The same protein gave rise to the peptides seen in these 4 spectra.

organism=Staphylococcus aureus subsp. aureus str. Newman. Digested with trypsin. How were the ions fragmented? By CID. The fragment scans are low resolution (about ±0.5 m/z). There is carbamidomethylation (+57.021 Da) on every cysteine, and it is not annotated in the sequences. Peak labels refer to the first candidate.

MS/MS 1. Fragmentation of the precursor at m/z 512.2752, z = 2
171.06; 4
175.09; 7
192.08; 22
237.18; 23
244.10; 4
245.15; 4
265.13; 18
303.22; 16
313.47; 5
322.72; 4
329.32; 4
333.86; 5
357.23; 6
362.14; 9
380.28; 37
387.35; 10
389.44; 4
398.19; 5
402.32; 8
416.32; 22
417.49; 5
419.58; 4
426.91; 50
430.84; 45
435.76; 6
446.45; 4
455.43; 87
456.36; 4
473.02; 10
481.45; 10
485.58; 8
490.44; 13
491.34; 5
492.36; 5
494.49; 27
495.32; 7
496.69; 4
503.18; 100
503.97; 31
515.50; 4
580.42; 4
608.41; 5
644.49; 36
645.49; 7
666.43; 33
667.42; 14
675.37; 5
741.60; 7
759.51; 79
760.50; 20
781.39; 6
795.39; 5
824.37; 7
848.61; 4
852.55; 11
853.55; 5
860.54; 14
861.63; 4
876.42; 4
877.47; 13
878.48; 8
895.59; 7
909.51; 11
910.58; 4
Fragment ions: y2 +RK = 303.22, y3 +I = 416.32, y4 +V = 515.50, y5 +E = 644.49, y5++ = 322.72, y6 +D = 759.51, y7 +T = 860.54, y7++ = 430.84, b2 +YT = 265.13, b5 +DEV = 608.41, b7 +IR = 877.47, b3-H2O = 362.14, a2 = 237.18, b3 or y6++ = 380.28, precursor-H2O++ = 503.18, y3 isotope = 417.49, y5 isotope = 645.49, y6 isotope = 760.50, y7 isotope = 861.63, b7 isotope = 878.48
Call: YTDEVIRK
Reliability: 0.99

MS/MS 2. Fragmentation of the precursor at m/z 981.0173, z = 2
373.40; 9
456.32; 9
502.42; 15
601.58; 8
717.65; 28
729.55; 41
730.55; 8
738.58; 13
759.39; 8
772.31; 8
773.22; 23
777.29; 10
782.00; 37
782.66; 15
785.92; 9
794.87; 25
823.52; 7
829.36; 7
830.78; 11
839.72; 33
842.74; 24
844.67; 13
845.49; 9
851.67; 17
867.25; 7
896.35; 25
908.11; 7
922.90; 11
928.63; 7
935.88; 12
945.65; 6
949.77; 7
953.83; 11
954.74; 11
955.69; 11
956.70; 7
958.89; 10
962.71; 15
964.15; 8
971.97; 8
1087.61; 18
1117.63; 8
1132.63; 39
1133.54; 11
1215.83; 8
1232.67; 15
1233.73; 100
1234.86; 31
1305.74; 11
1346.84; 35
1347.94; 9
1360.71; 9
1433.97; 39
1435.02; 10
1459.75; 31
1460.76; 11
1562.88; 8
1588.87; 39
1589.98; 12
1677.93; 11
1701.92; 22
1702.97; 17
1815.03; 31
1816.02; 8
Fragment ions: y3 +LIK = 373.40, y4 +E = 502.42, y5 +V = 601.58, y6 +K = 729.55, y7 +D = 844.67, y9 +CQ = 1132.63, y10 +T = 1233.73, y11 +L = 1346.84, y12 +S = 1433.97, y12++ = 717.65, y13 +E = 1562.88, y13++ = 782.00, y14 +D = 1677.93, y14++ = 839.72, y15++ +I = 896.35, b8 = 829.36, b10 +CQ = 1117.63, b11 +D = 1232.67, b12 +K = 1360.71, b13 +V = 1459.75, b14 +E = 1588.87, b15 +L = 1701.92, b15++ = 851.67, b16 +I = 1815.03, b16++ = 908.11, y8-H2O = 954.74, y8-NH3 = 955.69, y10-H2O = 1215.83, y13-H2O++ = 773.22, precursor-H2O++ = 971.97, y6 isotope = 730.55, y7 isotope = 845.49, y8-NH3 isotope = 956.70, y9 isotope = 1133.54, y10 isotope = 1234.86, y11 isotope = 1347.94, y12 isotope = 1435.02, b13 isotope = 1460.76, b14 isotope = 1589.98, b15 isotope = 1702.97, b16 isotope = 1816.02
Call: GLIDESLTCQDKVELIK
Reliability: 0.99

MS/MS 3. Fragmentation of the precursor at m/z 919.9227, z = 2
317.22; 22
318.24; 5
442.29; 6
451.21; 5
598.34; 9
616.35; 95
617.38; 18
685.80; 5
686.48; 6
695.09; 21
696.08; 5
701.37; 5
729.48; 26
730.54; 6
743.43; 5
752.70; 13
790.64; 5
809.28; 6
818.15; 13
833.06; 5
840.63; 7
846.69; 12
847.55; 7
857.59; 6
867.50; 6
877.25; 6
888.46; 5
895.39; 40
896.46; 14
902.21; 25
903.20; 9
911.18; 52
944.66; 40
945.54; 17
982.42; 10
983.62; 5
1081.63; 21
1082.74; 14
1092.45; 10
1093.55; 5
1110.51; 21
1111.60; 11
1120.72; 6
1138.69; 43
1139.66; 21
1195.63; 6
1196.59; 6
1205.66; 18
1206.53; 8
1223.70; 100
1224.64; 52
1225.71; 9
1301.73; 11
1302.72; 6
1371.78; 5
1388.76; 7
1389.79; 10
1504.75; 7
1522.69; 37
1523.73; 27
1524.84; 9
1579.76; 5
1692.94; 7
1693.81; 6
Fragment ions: y3 +GLK = 317.22, y6 +PSD = 616.35, y7 +L = 729.48, y8 +Q = 857.59, y9 +S = 944.66, y10 +H = 1081.63, y11 +G = 1138.69, y12 +Y = 1301.73, y13 +S = 1388.76, y13++ = 695.09, y14++ +D = 752.70, y15++ +M = 818.15, y16++ +G = 846.69, b4 = 451.21, b6 +SY = 701.37, b8 +GH = 895.39, b9 +S = 982.42, b10 +Q = 1110.51, b11 +L = 1223.70, b14 +PSD = 1522.69, b15 +G = 1579.76, b16 +L = 1692.94, y6-H2O = 598.34, y8-NH3 = 840.63, y11-H2O = 1120.72, y13-NH3 = 1371.78, y14-H2O++ = 743.43, b8-H2O = 877.25, b10-H2O = 1092.45, b11-H2O = 1205.66, b13-H2O = 1389.79, b14-H2O = 1504.75, a8 = 867.50, a11 = 1195.63, precursor-H2O++ = 911.18, y6 isotope = 617.38, y7 isotope = 730.54, b8 isotope = 896.46, y9 isotope = 945.54, b9 isotope = 983.62, y10 isotope = 1082.74, b10 isotope = 1111.60, y11 isotope = 1139.66, b11 isotope = 1224.64, b14 isotope = 1523.73, b16 isotope = 1693.81
Call: FGMDSYGHSQLPSDGLK
Reliability: 0.99

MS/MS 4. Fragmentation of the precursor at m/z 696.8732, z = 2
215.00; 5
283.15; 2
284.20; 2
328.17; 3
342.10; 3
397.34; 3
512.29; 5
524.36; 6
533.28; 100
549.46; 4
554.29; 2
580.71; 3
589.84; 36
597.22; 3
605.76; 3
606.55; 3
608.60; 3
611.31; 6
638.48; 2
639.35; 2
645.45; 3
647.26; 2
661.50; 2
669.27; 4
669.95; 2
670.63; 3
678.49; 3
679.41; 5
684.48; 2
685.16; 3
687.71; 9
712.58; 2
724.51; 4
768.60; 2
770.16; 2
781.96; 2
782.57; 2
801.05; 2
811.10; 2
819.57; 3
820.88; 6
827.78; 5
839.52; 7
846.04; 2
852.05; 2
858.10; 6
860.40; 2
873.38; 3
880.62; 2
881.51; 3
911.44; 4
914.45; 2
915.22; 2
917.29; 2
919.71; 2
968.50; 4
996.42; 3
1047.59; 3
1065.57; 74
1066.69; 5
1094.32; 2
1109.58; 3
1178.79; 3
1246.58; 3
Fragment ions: y2 +HK = 284.20, y4 +DI = 512.29, y5 +V = 611.31, y6 +I = 724.51, y7 +D = 839.52, y9 +PE = 1065.57, y9++ = 533.28, y10 +L = 1178.79, y10++ = 589.84, y11++ +V = 639.35, b2 +DV = 215.00, b3 +L = 328.17, b5 +PE = 554.29, b6 +D = 669.27, b8 +IV = 881.51, b9 +D = 996.42, b10 +I = 1109.58, b11 +H = 1246.58, y9-H2O = 1047.59, precursor-H2O++ = 687.71, y9 isotope = 1066.69
Call: DVLPEDIVDIHK
Reliability: 0.99

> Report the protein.
Sigma factor sigB regulation protein (rsbU, A0A0H3KE27).

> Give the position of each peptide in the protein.
GLIDESLTCQDKVELIK (10-26), YTDEVIRK (31-38), DVLPEDIVDIHK (39-50), FGMDSYGHSQLPSDGLK (169-185).

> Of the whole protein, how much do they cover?
54/333 residues (16%).